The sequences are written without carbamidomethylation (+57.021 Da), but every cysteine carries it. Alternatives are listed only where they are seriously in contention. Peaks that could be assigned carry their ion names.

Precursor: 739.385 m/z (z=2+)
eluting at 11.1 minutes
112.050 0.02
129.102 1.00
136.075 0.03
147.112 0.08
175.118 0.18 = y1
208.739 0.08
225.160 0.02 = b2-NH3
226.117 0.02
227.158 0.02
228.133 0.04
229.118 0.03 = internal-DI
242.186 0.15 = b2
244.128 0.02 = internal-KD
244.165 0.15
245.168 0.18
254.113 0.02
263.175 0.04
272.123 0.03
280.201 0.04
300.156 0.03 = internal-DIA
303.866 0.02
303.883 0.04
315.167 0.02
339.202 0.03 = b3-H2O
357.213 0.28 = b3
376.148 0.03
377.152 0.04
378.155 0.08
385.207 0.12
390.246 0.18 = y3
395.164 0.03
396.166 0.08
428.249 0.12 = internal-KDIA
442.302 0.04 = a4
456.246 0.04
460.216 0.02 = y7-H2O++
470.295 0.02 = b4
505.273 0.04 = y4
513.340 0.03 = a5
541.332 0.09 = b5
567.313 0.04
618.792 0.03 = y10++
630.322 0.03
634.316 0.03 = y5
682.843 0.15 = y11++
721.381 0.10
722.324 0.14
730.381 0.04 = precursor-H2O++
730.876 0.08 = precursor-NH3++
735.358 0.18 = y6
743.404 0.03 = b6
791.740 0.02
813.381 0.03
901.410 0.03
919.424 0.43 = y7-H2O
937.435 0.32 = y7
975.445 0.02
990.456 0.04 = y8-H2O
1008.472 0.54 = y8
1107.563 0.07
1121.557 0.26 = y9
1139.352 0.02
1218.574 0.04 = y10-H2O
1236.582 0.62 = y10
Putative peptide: IKDIAW(ox)TEDSKR
Certainty: 0.90
Mods: oxidation on W6; Bonds covered: 10 of 11; From protein: WD repeat-containing protein 1 (WDR1, O75083); Protein positions: 105-116; Measured neutral mass: 1476.755 Da; Residues whose order the peaks leave open: S10-K11

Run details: This one is from Homo sapiens. Recorded for this sample: material: right atrium biopsy; clinical group: mitral valve regurgitation; fraction: 10. Enzyme: trypsin. Instrument used: Q Exactive. Fragmentation used: HCD.